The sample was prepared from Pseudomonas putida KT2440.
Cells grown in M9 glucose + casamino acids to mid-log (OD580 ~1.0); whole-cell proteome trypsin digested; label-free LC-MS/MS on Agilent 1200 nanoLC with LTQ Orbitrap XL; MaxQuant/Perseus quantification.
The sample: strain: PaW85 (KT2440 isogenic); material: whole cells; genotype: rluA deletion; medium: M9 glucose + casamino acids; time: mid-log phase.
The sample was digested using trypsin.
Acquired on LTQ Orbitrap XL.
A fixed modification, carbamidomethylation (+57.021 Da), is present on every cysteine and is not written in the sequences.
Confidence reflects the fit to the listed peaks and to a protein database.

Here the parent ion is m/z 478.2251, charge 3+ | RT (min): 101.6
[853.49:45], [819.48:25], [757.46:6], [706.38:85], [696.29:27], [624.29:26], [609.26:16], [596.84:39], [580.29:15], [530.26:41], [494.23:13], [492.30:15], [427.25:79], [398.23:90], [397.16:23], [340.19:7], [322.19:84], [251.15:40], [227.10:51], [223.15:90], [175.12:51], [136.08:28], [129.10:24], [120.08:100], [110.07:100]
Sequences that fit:
#1 CVHVQLSDGDFR 0.99
Monoisotopic mass: 1431.6565 Da
Bonds covered: 7 of 11
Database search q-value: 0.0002
Protein: Methionine/glutamine aminotransferase (PP_0858, Q88PJ2)
Position in protein: 133-144
Taxon: Pseudomonas putida
Observed mass: 1431.653 Da
Order not shown by the fragments: C1-H3, V4-Q5, G9-D10
Marked peaks: imm H (110.07), imm F (120.08), y1 (175.12), y2 (322.19), b3 (397.16), y4 (494.23), y5 (609.26), b5 (624.29), y6 (696.29)